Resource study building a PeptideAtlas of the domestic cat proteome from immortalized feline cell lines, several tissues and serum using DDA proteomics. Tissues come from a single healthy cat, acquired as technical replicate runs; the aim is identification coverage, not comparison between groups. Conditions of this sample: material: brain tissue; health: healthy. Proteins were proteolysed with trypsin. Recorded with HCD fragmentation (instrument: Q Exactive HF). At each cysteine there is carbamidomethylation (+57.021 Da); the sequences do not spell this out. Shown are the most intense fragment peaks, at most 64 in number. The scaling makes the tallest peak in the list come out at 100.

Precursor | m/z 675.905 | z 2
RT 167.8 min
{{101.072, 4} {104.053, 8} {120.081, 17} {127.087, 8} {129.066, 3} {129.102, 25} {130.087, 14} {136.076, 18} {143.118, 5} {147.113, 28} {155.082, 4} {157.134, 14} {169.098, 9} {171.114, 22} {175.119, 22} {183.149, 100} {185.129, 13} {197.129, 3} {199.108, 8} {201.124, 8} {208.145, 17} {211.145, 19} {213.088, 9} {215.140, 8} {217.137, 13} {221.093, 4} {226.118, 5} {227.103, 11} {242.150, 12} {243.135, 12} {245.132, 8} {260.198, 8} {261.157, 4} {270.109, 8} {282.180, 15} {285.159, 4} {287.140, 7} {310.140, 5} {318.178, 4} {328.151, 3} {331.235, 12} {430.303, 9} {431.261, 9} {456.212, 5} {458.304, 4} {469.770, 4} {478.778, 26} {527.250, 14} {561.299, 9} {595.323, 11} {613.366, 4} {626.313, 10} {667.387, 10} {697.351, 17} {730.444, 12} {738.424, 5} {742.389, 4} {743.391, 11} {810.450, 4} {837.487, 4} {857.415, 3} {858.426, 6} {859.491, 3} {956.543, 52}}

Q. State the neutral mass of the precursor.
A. 1349.795 Da. Working: subtract the proton mass 1.00728 from the m/z, then multiply by 2.

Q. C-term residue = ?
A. Lysine, symbol K.

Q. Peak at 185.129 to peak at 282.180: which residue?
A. The match is proline (P): gap 97.051, residue mass 97.053.

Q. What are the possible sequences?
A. LAPIPETQAVAIK
Est. probability: 99%

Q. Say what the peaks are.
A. {"101.072": "imm Q", "129.102": "y1-H2O", "130.087": "y1-NH3", "147.113": "y1", "157.134": "a2", "185.129": "b2", "242.150": "internal AVA", "260.198": "y2", "282.180": "b3", "310.140": "internal PET-H2O", "328.151": "internal PET", "331.235": "y3", "430.303": "y4", "456.212": "internal PETQ", "469.770": "y9-H2O 2+", "478.778": "y9 2+", "527.250": "internal PETQA", "626.313": "internal PETQAV", "667.387": "p-NH3 2+", "730.444": "y7", "859.491": "y8", "956.543": "y9"}

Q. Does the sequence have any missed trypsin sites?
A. Zero.

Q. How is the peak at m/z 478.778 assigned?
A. m/z 478.778 is assigned as y9 2+, that is, the last 9 residues (PETQAVAIK), charge 2+.

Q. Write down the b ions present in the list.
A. b2 and b3.